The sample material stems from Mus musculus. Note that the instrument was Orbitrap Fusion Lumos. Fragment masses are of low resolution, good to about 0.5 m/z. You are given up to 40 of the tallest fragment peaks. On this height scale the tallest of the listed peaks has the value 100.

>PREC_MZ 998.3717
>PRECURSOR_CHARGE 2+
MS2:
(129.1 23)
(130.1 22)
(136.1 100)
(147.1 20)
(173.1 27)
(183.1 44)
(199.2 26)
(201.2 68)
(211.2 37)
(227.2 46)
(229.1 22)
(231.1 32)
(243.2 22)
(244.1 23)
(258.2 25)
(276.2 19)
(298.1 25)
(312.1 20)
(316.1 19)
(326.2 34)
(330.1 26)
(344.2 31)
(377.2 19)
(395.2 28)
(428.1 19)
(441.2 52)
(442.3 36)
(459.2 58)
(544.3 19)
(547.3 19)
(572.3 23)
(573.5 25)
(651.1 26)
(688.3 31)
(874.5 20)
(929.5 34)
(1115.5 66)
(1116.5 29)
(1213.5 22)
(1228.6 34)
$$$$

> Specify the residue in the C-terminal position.
K = lysine.

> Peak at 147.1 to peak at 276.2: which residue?
The distance between the peaks is 129.1, which fits the residue mass of glutamate (E), 129.0.

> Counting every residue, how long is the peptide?
17 amino acid residues.

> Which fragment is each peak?
147.1 [y1 +K] | 276.2 [y2 +E] | 229.1 [b2 +EV] | 344.2 [b3 +D] | 459.2 [b4 +D] | 572.3 [b5 +I] | 129.1 [y1-H2O] | 258.2 [y2-H2O] | 573.5 [y5-H3PO4] | 688.3 [y6-H3PO4] | 1213.5 [y11-H3PO4] | 211.2 [b2-H2O] | 326.2 [b3-H2O] | 441.2 [b4-H2O] | 201.2 [a2] | 316.1 [a3] | 544.3 [a5]

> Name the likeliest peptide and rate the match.
EVDDILGEGS(+79.97)DDS(+79.97)DIEK
Reliability: 0.99